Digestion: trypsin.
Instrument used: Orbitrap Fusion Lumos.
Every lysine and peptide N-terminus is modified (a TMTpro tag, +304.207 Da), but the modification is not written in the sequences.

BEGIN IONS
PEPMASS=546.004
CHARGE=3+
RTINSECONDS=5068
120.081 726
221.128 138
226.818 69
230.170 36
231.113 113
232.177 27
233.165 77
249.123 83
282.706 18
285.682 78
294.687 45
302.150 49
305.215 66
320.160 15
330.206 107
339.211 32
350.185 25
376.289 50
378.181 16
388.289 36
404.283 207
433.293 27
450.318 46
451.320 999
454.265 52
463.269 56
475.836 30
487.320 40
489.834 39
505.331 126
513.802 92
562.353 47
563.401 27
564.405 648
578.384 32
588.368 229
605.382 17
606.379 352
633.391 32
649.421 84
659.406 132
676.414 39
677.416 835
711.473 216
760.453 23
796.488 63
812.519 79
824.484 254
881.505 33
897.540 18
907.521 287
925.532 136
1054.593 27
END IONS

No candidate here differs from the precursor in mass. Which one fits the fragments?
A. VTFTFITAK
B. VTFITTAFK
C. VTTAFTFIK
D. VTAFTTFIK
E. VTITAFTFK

Best fit: C
Per candidate, the matched b and y ions number 3 for A, 3 for B, 11 for C, 9 for D and 3 for E.

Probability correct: 99%
Labelled peaks: 120.081 [immonium F] | 221.128 [internal FT-CO] | 231.113 [internal FT-H2O] | 249.123 [internal FT] | 282.706 [y2++] | 302.150 [internal TAF-H2O] | 305.215 [cleaved tag] | 320.160 [internal TAF] | 376.289 [a1] | 404.283 [b1] | 451.320 [y1] | 487.320 [b2-H2O] | 505.331 [b2] | 564.405 [y2] | 578.384 [a3] | 588.368 [b3-H2O] | 606.379 [b3] | 649.421 [a4] | 659.406 [b4-H2O] | 677.416 [b4] | 711.473 [y3] | 796.488 [a5] | 812.519 [y4] | 824.484 [b5] | 897.540 [a6] | 907.521 [b6-H2O] | 925.532 [b6] | 1054.593 [b7-H2O]